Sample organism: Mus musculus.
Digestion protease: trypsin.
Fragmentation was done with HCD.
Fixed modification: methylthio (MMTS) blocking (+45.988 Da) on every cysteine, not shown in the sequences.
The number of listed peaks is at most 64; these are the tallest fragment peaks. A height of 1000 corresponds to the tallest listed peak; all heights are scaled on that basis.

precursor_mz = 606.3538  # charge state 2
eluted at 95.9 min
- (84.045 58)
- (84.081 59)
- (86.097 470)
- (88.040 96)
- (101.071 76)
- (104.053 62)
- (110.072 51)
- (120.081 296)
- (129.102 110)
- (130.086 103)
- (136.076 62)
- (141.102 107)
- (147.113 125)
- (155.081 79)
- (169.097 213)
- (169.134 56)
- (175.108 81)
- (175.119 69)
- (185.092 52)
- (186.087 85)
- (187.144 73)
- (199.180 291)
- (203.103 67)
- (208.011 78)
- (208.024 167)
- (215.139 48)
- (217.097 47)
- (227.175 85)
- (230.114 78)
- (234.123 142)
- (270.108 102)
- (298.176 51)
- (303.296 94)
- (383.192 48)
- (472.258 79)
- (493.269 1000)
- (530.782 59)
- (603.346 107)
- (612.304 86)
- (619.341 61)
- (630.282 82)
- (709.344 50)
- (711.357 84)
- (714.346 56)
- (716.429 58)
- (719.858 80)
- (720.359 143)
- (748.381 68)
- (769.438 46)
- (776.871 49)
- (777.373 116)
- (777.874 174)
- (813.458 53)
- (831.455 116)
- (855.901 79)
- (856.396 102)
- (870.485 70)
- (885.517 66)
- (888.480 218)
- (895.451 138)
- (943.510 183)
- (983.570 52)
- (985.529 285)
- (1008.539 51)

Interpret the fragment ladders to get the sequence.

The precursor has m/z 606.3538 and charge 2+, which gives a neutral mass of 1210.693 Da.

y series, C-terminal residue first, counted from water plus a proton (19.018):
y1 147.113: +128.095 = K
y(n) 603.346: +456.233 = a gap of unknown composition
y(n) 716.429: +113.083 = L/I
y(n) 831.455: +115.026 = D
y(n) 888.480: +57.025 = G
y(n) 985.529: +97.049 = P
Step from the final y ion to the whole peptide (MH+): 226.17 = maybe L/I + L/I

These steps get as far as <gap 226.17>PGDL<gap 456.233>K, leaving the gaps open. Each L may be isoleucine.

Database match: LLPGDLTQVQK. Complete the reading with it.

LL accounts for the 226.17 gap (calc. 226.168).
TQVQ accounts for the 456.233 gap (calc. 456.233).
Peptide mass: 1210.692 Da (calculated).

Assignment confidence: near certain
Assigned peaks: y1 +K at 147.113 | y5 at 603.346 | y6 +L at 716.429 | y7 +D at 831.455 | y8 +G at 888.480 | y9 +P at 985.529 | y9++ at 493.269 | b2 +LL at 227.175 | y1-H2O at 129.102 | y1-NH3 at 130.086 | a2 at 199.180 | int PGD at 270.108 | int LPGD at 383.192 | imm(Q-NH3) at 84.045 | imm(K-NH3) at 84.081 | imm(L/I) at 86.097 | imm(D) at 88.040 | imm(Q) at 101.071